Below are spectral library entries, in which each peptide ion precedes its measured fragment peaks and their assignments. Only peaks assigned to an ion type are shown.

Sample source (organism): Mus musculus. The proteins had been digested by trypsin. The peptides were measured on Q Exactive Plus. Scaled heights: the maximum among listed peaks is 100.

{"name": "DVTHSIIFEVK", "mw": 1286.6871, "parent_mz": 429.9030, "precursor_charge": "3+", "mzs": [102.06, 110.07, 120.08, 129.10, 130.09, 147.11, 187.11, 246.18, 357.21, 375.22, 461.27, 522.29, 540.24, 835.49], "intensities": [6, 56, 69, 55, 36, 46, 100, 27, 8, 7, 7, 27, 14, 16], "label": ["E immonium", "H immonium", "F immonium", "y1-H2O", "y1-NH3", "y1", "a2", "y2", "y3-H2O", "y3", "SIIF internal", "y4", "b5", "y7"]}
Conf.: 99%

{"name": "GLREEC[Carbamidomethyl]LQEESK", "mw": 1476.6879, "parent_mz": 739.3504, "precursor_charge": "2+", "mzs": [102.05, 129.10, 130.09, 143.12, 147.11, 216.13, 234.14, 241.08, 242.15, 259.09, 345.17, 363.19, 474.22, 492.23, 493.73, 549.74, 585.30, 730.34, 730.84, 733.37, 745.32, 858.41, 986.47, 1115.52, 1216.55, 1244.56, 1331.58], "intensities": [21, 72, 36, 8, 56, 33, 100, 8, 5, 8, 28, 30, 9, 12, 8, 5, 15, 20, 31, 7, 35, 42, 46, 43, 21, 63, 12], "label": ["E immonium", "y1-H2O", "y1-NH3", "a2", "y1", "y2-H2O", "y2", "EE-H2O internal", "LQ internal", "EE internal", "y3-H2O", "y3", "y4-H2O", "y4", "b8^2", "b9-NH3^2", "b5", "precursor-H2O^2", "precursor-NH3^2", "y6", "b6", "b7", "b8", "b9", "a10", "b10", "b11"]}
Conf.: 99%

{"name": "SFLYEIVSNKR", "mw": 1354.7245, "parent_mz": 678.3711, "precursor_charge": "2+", "mzs": [120.08, 136.08, 175.12, 207.11, 233.16, 235.11, 249.16, 261.16, 277.15, 286.19, 293.11, 303.21, 330.18, 348.19, 406.20, 414.24, 417.25, 423.25, 483.26, 487.26, 504.29, 504.78, 511.25, 561.32, 603.36, 634.85, 640.29, 716.44, 827.47, 845.48, 991.52, 1008.54, 1121.63], "intensities": [42, 29, 30, 86, 6, 100, 13, 5, 11, 2, 14, 5, 3, 41, 11, 5, 7, 5, 2, 5, 31, 14, 2, 10, 55, 2, 6, 62, 7, 82, 5, 84, 25], "label": ["F immonium", "Y immonium", "y1", "a2", "FL-CO internal", "b2", "LY-CO internal", "FL internal", "LY internal", "y2-NH3", "YE internal", "y2", "b3-H2O", "b3", "LYE internal", "y7-H2O^2", "y3", "y7^2", "a4", "y4-NH3", "y4", "y8^2", "b4", "y9^2", "y5", "y10^2", "b5", "y6", "y7-H2O", "y7", "y8-NH3", "y8", "y9"]}
Conf.: 99%

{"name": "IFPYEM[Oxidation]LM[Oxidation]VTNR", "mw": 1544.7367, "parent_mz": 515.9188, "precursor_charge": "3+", "mzs": [120.08, 136.08, 158.09, 175.12, 233.16, 261.16, 289.16, 390.16, 390.21, 489.28, 537.20, 572.31, 611.30, 636.31, 643.30, 650.28, 685.40, 749.40, 832.43, 896.43, 961.47, 1025.47, 1124.54], "intensities": [100, 18, 7, 62, 65, 20, 11, 16, 32, 50, 22, 21, 13, 16, 8, 13, 16, 11, 13, 4, 21, 9, 12], "label": ["F immonium", "Y immonium", "y1-NH3", "y1", "a2", "b2", "y2", "PYE internal", "y3", "y4", "PYEM[Oxidation] internal", "y5-CH4SO", "y10-CH4SO^2", "y5", "y10^2", "PYEM[Oxidation]L internal", "y6-CH4SO", "y6", "y7-CH4SO", "y7", "y8-CH4SO", "y8", "y9-CH4SO"]}
Conf.: 99%